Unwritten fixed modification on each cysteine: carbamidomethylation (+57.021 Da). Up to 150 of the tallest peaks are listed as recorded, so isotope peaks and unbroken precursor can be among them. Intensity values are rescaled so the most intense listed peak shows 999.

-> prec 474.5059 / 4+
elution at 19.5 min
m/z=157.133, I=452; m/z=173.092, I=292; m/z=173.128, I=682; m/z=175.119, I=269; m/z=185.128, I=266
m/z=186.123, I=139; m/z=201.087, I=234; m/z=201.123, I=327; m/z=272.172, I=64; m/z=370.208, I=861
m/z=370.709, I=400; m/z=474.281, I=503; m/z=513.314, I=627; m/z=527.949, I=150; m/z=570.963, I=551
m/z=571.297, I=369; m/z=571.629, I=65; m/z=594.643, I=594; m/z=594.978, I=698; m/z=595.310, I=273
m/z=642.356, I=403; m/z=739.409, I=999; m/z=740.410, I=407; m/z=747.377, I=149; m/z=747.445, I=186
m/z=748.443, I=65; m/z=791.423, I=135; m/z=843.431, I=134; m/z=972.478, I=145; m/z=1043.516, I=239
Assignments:
  175.119 y1 +R
  272.172 y2 +P
  513.314 y5 +GAI
  642.356 y6 +E
  739.409 y7 +P
  370.208 y7++
  791.423 y15++
  527.949 y15+++
  570.963 y16+++ +E
  594.643 y17+++ +A
  185.128 b2 +IA
  157.133 a2
  173.092 int AT
  186.123 int GK
  201.087 int AE
  370.709 y7++ iso1
  571.297 y16+++ iso1
  571.629 y16+++ iso2
  594.978 y17+++ iso1
  595.310 y17+++ iso2
  740.410 y7 iso1
Sequence: IAEATAREEGKPEGAIPR, probability 90%
Mods: none
Intensity explained: 77%
Backbone bonds with an ion: 8 of 17
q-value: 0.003

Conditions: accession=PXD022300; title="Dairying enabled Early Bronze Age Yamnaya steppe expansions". Conditions of this sample: organism: Homo sapiens; material: dental calculus (ancient). Protease for the digest: trypsin. Measurements were performed with Q Exactive HF as the instrument.